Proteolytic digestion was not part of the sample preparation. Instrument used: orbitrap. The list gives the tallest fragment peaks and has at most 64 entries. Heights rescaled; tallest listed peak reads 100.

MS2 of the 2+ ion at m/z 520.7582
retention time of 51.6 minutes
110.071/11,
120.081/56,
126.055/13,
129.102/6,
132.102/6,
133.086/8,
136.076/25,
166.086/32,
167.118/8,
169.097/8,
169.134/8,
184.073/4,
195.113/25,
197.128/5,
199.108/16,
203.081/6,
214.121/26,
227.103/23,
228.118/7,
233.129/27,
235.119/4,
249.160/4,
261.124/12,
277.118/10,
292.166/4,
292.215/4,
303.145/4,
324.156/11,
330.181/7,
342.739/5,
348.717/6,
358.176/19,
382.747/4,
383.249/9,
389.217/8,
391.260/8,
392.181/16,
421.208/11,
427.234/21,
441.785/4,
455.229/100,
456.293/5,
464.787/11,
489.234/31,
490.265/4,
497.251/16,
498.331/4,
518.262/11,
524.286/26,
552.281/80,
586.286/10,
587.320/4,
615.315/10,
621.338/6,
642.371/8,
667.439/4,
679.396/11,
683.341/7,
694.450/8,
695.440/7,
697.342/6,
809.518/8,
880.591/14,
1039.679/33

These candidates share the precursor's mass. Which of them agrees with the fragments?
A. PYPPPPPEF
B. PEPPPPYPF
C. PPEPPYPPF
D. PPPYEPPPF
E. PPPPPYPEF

A: PYPPPPPEF.

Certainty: very high, 99%
Fragment annotation:
- 166.09: y1
- 392.18: y3
- 489.23: y4
- 586.29: y5
- 683.34: y6
- 261.12: b2
- 358.18: b3
- 455.23: b4
- 552.28: b5
- 277.12: y2-H2O
- 233.13: a2
- 330.18: a3
- 427.23: a4
- 524.29: a5
- 167.12: internal-PP-CO
- 195.11: internal-PP
- 199.11: internal-PE-CO
- 227.10: internal-PE
- 292.17: internal-PPP
- 324.16: internal-PPE
- 389.22: internal-PPPP
- 421.21: internal-PPPE
- 518.26: internal-PPPPE
- 615.32: internal-PPPPPE
- 120.08: Imm-F
- 136.08: Imm-Y